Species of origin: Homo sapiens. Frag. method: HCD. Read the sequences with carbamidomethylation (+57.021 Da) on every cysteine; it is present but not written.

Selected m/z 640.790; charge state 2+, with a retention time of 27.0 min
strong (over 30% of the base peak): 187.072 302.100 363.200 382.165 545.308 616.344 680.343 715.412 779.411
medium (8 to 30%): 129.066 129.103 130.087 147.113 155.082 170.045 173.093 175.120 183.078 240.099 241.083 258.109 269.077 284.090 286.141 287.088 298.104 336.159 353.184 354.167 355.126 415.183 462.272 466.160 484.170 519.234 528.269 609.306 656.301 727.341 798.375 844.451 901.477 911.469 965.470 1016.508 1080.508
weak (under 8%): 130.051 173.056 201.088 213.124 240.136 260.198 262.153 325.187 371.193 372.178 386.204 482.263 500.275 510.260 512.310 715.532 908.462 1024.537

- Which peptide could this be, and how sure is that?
  EADGEVAM[Oxidation]VTSR - very likely, 90%

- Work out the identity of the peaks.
  * 173.093 = a2
* 175.120 = y1
* 183.078 = b2-H2O
* 201.088 = b2
* 262.153 = y2
* 284.090 = int. DGE-H2O
* 286.141 = int. GEV
* 298.104 = b3-H2O
* 302.100 = int. DGE
* 355.126 = b4-H2O
* 363.200 = y3
* 462.272 = y4
* 484.170 = b5-H2O
* 545.308 = y5-CH4SO
* 609.306 = y5
* 616.344 = y6-CH4SO
* 680.343 = y6
* 715.412 = y7-CH4SO
* 779.411 = y7
* 901.477 = y9-CH4SO
* 908.462 = y8
* 965.470 = y9
* 1016.508 = y10-CH4SO
* 1080.508 = y10
Apparently also in the isolation window: EQLLAAHDEQK (2+), giving y1 147.113, b2 258.109, b3 371.193, y5 656.301, y6 727.341, y7 798.375